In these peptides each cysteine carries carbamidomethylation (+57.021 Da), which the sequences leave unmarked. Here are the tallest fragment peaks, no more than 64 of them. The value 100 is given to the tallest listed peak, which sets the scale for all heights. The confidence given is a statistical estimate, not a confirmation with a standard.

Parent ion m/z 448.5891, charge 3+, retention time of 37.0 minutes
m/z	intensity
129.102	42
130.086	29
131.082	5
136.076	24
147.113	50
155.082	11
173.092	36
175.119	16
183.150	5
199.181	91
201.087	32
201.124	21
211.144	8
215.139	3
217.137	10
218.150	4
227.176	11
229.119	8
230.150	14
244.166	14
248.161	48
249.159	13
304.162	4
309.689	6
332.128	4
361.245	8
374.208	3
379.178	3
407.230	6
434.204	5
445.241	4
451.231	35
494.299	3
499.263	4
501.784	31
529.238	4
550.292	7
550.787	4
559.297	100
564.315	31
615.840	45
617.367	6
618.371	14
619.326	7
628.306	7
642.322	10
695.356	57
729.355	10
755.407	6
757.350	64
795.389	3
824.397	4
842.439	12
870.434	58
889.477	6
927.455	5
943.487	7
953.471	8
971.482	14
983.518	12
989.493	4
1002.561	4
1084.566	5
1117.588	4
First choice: LIDLNREEITK [99%]
Mods: none
Molecular formula: C58H102N16O20
Calculated monoisotopic mass: 1342.7456 Da
Explained intensity: 49%
Bond coverage: 8 of 10
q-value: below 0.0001
Species: Sulfurospirillum multivorans
Measured neutral mass: 1342.745 Da
Order not shown by the fragments: N5-R6
Matched peaks:
129.102	42	y1-H2O
130.086	29	y1-NH3
131.082	5	unknown
136.076	24	unknown
147.113	50	y1
155.082	11	unknown
173.092	36	unknown
175.119	16	unknown
183.150	5	unknown
199.181	91	a2
201.087	32	unknown
201.124	21	int ID-CO
211.144	8	unknown
215.139	3	int IT
217.137	10	unknown
218.150	4	unknown
227.176	11	b2
229.119	8	int ID
230.150	14	y2-H2O
244.166	14	unknown
248.161	48	y2
249.159	13	unknown
304.162	4	unknown
309.689	6	unknown
332.128	4	unknown
361.245	8	y3
374.208	3	unknown
379.178	3	unknown
407.230	6	unknown
434.204	5	unknown
445.241	4	y7++
451.231	35	unknown
494.299	3	unknown
499.263	4	int DLNR
501.784	31	y8++
529.238	4	int NREE
550.292	7	y9-H2O++
550.787	4	y9-NH3++
559.297	100	y9++
564.315	31	unknown
615.840	45	y10++
617.367	6	unknown
618.371	14	unknown
619.326	7	y5
628.306	7	unknown
642.322	10	unknown
695.356	57	unknown
729.355	10	unknown
755.407	6	unknown
757.350	64	unknown
795.389	3	unknown
824.397	4	unknown
842.439	12	unknown
870.434	58	unknown
889.477	6	y7
927.455	5	unknown
943.487	7	unknown
953.471	8	unknown
971.482	14	unknown
983.518	12	b8
989.493	4	unknown
1002.561	4	y8
1084.566	5	unknown
1117.588	4	y9

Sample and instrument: Species listed for the study: Sulfurospirillum multivorans and Sulfurospirillum cavolei NBRC 109482. The sample: material: cells; extract: crude extract, short SDS gel cleanup. Digestion protease: trypsin. Mass spectrometer Orbitrap Fusion, fragmentation HCD.